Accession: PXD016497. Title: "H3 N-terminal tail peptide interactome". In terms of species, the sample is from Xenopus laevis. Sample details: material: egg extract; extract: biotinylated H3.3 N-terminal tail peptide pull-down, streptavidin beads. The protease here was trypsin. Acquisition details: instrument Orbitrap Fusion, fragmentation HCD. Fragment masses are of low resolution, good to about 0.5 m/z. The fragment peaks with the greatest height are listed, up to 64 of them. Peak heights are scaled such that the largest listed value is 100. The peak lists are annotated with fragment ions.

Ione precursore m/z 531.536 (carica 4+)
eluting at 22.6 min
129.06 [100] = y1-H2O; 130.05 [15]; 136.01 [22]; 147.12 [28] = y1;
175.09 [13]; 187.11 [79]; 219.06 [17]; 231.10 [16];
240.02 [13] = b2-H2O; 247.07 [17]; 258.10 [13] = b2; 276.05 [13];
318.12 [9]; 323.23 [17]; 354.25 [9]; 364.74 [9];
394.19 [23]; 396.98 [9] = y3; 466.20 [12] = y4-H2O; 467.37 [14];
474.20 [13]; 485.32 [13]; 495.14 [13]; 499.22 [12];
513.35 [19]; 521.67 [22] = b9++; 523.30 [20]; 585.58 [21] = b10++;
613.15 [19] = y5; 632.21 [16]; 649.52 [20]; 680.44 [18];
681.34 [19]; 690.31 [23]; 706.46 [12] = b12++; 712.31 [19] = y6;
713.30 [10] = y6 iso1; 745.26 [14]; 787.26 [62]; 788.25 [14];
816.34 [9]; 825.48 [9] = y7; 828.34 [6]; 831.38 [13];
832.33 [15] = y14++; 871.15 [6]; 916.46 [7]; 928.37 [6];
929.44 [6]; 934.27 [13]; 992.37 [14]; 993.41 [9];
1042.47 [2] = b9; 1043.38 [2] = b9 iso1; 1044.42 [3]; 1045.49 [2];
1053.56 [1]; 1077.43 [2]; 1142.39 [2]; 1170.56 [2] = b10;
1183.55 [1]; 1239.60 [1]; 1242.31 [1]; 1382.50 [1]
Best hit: KESDIRGQQQQLVESLHK
Conf.: high, 99%
Molecular formula: C89H151N29O31; Order taken from the database: K1-E2, S3-D4, I5-Q9, E14-S15, L16-H17